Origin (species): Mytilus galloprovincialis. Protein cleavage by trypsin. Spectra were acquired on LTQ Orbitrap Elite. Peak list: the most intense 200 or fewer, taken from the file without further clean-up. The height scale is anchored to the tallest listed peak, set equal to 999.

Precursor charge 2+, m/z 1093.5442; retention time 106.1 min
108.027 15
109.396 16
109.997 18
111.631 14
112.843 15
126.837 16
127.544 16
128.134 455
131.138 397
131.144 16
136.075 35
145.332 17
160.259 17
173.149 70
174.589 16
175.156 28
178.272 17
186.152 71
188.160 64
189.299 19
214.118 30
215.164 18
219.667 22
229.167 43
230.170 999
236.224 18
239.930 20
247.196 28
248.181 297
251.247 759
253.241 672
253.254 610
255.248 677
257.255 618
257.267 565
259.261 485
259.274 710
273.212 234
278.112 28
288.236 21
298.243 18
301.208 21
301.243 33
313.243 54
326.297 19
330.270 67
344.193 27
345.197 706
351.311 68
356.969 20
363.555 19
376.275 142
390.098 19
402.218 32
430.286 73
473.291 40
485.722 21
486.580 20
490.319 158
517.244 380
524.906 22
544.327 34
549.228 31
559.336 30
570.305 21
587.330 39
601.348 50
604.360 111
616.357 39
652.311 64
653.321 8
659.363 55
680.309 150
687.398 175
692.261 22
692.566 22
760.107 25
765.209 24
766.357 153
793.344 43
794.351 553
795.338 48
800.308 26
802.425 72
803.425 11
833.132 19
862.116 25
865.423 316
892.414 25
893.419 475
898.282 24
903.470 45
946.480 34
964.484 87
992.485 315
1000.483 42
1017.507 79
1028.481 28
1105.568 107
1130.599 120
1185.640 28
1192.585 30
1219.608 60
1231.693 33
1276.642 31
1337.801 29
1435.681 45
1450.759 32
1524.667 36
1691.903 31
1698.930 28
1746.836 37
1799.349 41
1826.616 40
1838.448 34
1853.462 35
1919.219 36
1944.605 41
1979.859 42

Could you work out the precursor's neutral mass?
Taking the proton mass 1.00728 off the m/z and then multiplying by 2 gives 2185.074 Da.

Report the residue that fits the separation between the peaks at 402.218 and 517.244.
The spacing of 115.026 matches aspartate (D), whose residue mass is 115.027.

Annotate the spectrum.
y1 (376.275), y2 (490.319), y3 (604.360), b1 (345.197), b2 (402.218), b3 (517.244), b4 (680.309), b5 (794.351), b6 (893.419), b7 (992.485), b8 (1105.568), b9 (1219.608), b11 (1435.681), y2-17 (473.291), y3-17 (587.330), y4-64 (687.398), y5-64 (802.425), y6-64 (903.470), y7-64 (1017.507), y8-64 (1130.599), y9-17 (1276.642), a4 (652.311), a5 (766.357), a6 (865.423), immonium Y (136.075), tag ion (230.170), reporter ion (128.134), reporter ion (131.138), reporter ion (131.144), a4 M+1 (653.321), y5-64 M+1 (803.425)

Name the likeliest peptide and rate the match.
* (+229.16)-N(+0.98)GDYNVVINTDM(+15.99)NNK(+229.16) (near certain)

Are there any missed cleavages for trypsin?
Zero.

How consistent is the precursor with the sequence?
Error in ppm: +0.5 (calculated m/z 1093.5436).

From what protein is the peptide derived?
Vitellogenin domain-containing protein (MGAL_10B076141, A0A8B6HLJ4), residues 1299 to 1313.

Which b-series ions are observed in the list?
b1, b2, b3, b4, b5, b6, b7, b8, b9 and b11.